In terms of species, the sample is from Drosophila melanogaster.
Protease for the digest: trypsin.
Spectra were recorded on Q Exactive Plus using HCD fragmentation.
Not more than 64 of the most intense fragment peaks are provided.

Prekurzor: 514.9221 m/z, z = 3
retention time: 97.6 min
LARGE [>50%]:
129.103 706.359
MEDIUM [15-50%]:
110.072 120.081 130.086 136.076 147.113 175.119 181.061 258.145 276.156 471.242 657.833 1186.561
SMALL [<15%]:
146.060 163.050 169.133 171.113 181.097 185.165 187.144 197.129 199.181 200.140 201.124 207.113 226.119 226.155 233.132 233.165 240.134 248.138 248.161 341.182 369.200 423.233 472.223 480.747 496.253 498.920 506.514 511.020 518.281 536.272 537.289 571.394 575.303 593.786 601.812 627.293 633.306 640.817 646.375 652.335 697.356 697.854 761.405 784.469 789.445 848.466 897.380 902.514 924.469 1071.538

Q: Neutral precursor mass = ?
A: 1541.744 Da = 3 × (m/z − 1.00728).

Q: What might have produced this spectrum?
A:
1) MPKDFYDKLEEK (0.99)

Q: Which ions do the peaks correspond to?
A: 147.113 y1; 276.156 y2; 518.281 y4; 646.375 y5; 761.405 y6; 924.469 y7; 1071.538 y8; 536.272 y8²⁺; 1186.561 y9; 593.786 y9²⁺; 657.833 y10²⁺; 706.359 y11²⁺; 471.242 y11³⁺; 472.223 b4; 897.380 b7; 129.103 y1-H2O; 130.086 y1-NH3; 258.145 y2-H2O; 697.356 y11-H2O²⁺; 226.155 int. PK; 341.182 int. PKD; 120.081 immonium F; 136.076 immonium Y; 697.854 y11-H2O²⁺ isotope